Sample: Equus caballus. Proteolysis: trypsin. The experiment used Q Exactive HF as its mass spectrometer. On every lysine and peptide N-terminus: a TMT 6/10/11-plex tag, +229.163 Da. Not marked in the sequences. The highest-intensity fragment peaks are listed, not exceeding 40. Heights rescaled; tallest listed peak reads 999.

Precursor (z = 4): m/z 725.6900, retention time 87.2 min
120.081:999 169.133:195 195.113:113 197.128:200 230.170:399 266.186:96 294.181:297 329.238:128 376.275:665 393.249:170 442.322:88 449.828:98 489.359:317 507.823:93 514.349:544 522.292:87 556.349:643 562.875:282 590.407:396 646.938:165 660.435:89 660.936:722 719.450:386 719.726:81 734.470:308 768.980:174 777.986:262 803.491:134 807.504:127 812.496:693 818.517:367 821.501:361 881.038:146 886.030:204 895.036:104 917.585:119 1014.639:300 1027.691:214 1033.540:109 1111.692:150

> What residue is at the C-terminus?
K (lysine).

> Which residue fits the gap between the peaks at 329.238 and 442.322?
The gap is 113.084, which matches leucine or isoleucine (L/I), residue mass 113.084.

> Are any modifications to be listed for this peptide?
No.

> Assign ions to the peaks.
imm(F) = 120.08 | int PV-CO = 169.13 | int PP = 195.11 | int PV = 197.13 | cleaved tag = 230.17 | int PPV = 294.18 | b1 = 329.24 | y1 = 376.28 | int PPVV = 393.25 | b2 = 442.32 | b4^2 = 449.83 | y2 = 489.36 | y7^2 = 507.82 | b5^2 = 514.35 | int PPVVE = 522.29 | y8^2 = 556.35 | b6^2 = 562.88 | y3 = 590.41 | b8^2 = 660.94 | y4 = 719.45 | b9^2 = 734.47 | b10-H2O^2 = 768.98 | b10^2 = 777.99 | b11-H2O^2 = 812.50 | y5 = 818.52 | b11^2 = 821.50 | b12-H2O^2 = 886.03 | b12^2 = 895.04 | y6 = 917.59 | y7 = 1014.64 | b5 = 1027.69 | y8 = 1111.69

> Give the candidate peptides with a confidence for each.
VIVKEPPVFSSFPPVVETLK
Match confidence: 0.99
Other contenders: none close